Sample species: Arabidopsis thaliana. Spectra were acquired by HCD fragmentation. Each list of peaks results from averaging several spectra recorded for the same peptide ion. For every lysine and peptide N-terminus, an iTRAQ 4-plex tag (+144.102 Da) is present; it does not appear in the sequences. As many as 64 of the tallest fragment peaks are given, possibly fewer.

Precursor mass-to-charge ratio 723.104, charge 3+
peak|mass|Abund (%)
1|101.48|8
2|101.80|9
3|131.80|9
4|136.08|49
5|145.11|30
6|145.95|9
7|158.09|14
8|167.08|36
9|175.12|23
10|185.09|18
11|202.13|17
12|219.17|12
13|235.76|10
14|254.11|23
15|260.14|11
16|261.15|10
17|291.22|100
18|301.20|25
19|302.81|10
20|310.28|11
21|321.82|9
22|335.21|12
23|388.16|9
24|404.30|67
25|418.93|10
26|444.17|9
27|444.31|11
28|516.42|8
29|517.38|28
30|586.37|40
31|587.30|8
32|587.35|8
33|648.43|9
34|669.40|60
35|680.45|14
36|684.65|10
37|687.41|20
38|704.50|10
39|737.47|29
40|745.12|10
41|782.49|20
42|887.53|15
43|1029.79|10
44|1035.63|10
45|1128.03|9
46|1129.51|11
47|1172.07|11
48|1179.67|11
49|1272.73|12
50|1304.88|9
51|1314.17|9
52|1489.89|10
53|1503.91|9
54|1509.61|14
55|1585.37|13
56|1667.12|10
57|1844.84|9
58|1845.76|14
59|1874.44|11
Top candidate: ITNLTLSPSVIFGYLLK
Estimated confidence: confident
Chemical formula: C98[13C]6H171N21[15N]2O26 | Protein: Photosystem II CP43 reaction center protein (psbC, P56778) | Residues: 199-215 | Taxon: Arabidopsis thaliana
Matched peaks: 136.08 (imm Y), 145.11 (intact tag), 167.08 (int. SP-H2O), 185.09 (int. SP), 291.22 (y1), 404.30 (y2), 517.38 (y3), 586.37 (b4), 669.40 (b5-H2O), 687.41 (b5), 737.47 (y5), 782.49 (b6-H2O), 887.53 (b7)